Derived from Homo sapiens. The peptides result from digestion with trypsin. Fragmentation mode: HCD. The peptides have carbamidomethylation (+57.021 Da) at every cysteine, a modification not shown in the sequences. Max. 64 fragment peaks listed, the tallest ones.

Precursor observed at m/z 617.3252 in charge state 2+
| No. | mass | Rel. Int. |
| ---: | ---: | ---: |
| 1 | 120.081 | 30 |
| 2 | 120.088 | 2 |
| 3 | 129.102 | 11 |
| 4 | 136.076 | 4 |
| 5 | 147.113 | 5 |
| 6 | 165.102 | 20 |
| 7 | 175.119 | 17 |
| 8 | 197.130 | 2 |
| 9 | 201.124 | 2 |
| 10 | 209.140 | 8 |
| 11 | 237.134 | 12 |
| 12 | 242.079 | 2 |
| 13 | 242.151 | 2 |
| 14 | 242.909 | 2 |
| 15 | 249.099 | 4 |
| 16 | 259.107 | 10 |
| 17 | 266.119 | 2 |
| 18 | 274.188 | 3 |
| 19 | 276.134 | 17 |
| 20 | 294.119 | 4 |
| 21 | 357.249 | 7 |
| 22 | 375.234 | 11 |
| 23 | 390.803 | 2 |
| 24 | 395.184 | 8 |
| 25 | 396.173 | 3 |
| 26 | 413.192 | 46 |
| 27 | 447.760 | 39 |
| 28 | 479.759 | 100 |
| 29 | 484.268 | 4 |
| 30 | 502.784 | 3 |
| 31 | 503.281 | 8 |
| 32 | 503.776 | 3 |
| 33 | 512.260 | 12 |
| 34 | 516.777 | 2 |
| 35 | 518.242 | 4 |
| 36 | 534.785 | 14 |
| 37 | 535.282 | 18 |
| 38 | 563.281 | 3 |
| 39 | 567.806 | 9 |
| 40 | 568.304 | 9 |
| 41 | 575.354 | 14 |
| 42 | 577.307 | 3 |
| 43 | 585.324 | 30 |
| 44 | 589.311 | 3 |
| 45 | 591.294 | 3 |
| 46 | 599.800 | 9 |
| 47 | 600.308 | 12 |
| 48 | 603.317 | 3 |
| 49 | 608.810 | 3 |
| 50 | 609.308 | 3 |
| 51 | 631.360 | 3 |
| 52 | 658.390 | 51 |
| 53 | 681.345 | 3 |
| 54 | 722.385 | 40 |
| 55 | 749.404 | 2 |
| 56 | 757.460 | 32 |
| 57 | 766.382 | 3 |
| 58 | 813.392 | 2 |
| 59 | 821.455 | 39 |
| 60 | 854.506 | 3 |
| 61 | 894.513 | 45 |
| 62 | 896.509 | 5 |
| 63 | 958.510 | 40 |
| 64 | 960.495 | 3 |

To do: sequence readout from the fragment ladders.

Precursor at m/z 617.3252 and 2+, hence neutral mass 1232.636 Da.

Here is the y series, read from the C-terminus and starting from water plus a proton (19.018):
y1 175.119: +156.101 = R
y2 274.188: +99.069 = V
y3 375.234: +101.046 = T
y5 575.354: +200.120 = a gap that may be L/I + S, or T + V (this step gives no order)
y6 722.385: +147.031 = M(+15.99)
y7 821.455: +99.070 = V
y8 958.510: +137.055 = H
From the last y ion up to MH+: 275.13 = a gap that may be F + Q, or K + M(+15.99) (this step gives no order)

Series: b; read from: N-terminus; start: a proton (1.007):
b2 276.134: +275.127 = a gap that may be F + Q, or K + M(+15.99) (this step gives no order)
b3 413.192: +137.058 = H
b4 512.260: +99.068 = V

From these steps alone: {275.127}HVM(ox){200.120}TVR.

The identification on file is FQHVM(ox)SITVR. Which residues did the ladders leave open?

The gap of 275.127 is FQ, calculated 275.127.
The gap of 200.120 is SI, calculated 200.116.
Calculated mass 1232.634 Da; observed 1232.636 Da.

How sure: 99%
Fragment ions:
y1 175.119
y2 274.188
y3 375.234
y5 575.354
y6 722.385
y7 821.455
y8 958.510
y8++ 479.759
b2 276.134
b3 413.192
b4 512.260
y6-CH4SO 658.390
y7-CH4SO 757.460
y8-CH4SO 894.513
y8-CH4SO++ 447.760
y9-H2O++ 534.785
b2-NH3 259.107
b3-H2O 395.184
a4 484.268
precursor-CH4SO++ 585.324
precursor-NH3++ 608.810
int SI 201.124
int HV-CO 209.140
int HV 237.134
immonium F 120.081
precursor-NH3++ isotope 609.308